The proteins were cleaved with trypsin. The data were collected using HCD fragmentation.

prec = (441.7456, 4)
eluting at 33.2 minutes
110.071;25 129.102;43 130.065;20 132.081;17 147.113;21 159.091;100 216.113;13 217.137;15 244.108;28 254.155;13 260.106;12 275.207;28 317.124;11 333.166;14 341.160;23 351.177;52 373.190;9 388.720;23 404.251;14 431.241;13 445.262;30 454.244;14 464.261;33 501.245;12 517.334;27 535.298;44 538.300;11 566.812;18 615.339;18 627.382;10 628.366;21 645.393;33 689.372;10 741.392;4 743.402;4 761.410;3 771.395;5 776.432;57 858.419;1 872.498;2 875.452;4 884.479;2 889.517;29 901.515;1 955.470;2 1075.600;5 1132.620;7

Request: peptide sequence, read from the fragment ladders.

Converting the precursor at m/z 441.7456 (4+) to neutral mass gives 1762.953 Da.

y series, C-terminal end first, starting from the mass of water plus a proton (19.018):
y1 147.113: +128.095 = K
y2 275.207: +128.094 = K
y3 404.251: +129.044 = E
y4 517.334: +113.083 = L/I
y5 645.393: +128.059 = Q
y6 776.432: +131.039 = M
y7 889.517: +113.085 = L/I
y8 1075.600: +186.083 = W
y9 1132.620: +57.020 = G
What remains between the final y ion and the whole peptide (MH+)? 631.34 = a gap, left open

Reading the b ions from the N-terminus, with a proton (1.007) as the start:
b 351.177: +350.170 = a gap, left open
b 464.261: +113.084 = L/I
b 535.298: +71.037 = A
b 689.372: +154.074 = a gap that may be G + P (this step gives no order)
b 875.452: +186.080 = W

Across the two ladders, b 535.298 to the complement of y 1132.620: 97.05 = P

That gives <gap 350.170>LAPGWLMQLEKK; these steps do not settle the rest. Each L may be isoleucine.

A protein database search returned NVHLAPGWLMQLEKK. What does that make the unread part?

NVH weighs 350.170, for the gap of 350.170.
The peptide's calculated mass is 1762.955 Da.

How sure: confident
Ion assignments:
| m/z | ion |
|---|---|
| 159.091 | imm(W) |
| 776.432 | y6 |
| 351.177 | b3 |
| 535.298 | b5 |
| 129.102 | y1-H2O |
| 645.393 | y5 |
| 464.261 | b4 |
| 445.262 | y7++ |
| 889.517 | y7 |
| 244.108 | internal GW |
| 275.207 | y2 |
| 517.334 | y4 |
| 110.071 | imm(H) |
| 341.160 | internal PGW |
| 388.720 | y6++ |
| 147.113 | y1 |
| 628.366 | y5-NH3 |
| 566.812 | y9++ |
| 615.339 | y10++ |
| 454.244 | internal PGWL |
| 404.251 | y3 |
| 333.166 | b3-H2O |
| 216.113 | internal GW-CO |
| 260.106 | internal MQ |
| 538.300 | y8++ |
| 689.372 | b7 |
| 627.382 | y5-H2O |
| 373.190 | internal LMQ |
| 1132.620 | y9 |
| 1075.600 | y8 |
| 875.452 | b8 |
| 872.498 | y7-NH3 |
| 858.419 | b8-NH3 |